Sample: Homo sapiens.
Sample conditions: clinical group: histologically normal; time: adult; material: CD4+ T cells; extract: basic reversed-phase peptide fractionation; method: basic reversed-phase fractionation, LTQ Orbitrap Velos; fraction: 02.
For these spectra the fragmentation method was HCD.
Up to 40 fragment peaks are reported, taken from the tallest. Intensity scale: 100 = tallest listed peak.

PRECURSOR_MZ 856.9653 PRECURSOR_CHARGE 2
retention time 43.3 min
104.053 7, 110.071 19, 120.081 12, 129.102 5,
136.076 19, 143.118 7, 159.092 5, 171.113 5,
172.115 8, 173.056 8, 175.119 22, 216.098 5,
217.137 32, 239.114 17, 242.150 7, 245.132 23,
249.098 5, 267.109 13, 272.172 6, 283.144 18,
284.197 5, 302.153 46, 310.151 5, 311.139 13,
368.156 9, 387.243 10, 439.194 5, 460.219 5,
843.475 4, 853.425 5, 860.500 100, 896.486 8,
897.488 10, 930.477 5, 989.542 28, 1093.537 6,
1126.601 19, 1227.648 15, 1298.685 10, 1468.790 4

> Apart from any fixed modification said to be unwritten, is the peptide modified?
No modifications to list.

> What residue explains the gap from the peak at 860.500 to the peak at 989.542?
Observed difference: 129.042. Matching residue: glutamate (E). Residue mass: 129.043.

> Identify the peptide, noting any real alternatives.
MLGLATHEPNFTIIR
How sure: secure
Could also be: none

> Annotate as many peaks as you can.
- immonium M, 104.053
- immonium H, 110.071
- immonium F, 120.081
- LG-28 internal, 143.118
- LG internal, 171.113
- y1, 175.119
- a2, 217.137
- TH internal, 239.114
- GLA internal, 242.150
- b2, 245.132
- HE-18 internal, 249.098
- HE internal, 267.109
- LGL internal, 284.197
- b3, 302.153
- ATH internal, 310.151
- THE internal, 368.156
- ATHE internal, 439.194
- PNFT internal, 460.219
- y7-17, 843.475
- b8, 853.425
- y7, 860.500
- y8, 989.542
- y9, 1126.601
- y10, 1227.648
- y11, 1298.685
- y13, 1468.790

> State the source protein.
5'-3' exoribonuclease 2 (XRN2, Q9H0D6), residues 238 to 252.

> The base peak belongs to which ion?
The identity of the m/z 860.500 peak is y7: the last 7 residues (PNFTIIR), charge 1+.

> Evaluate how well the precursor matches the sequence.
The calculated m/z comes out at 856.9613, for an error of +4.7 ppm.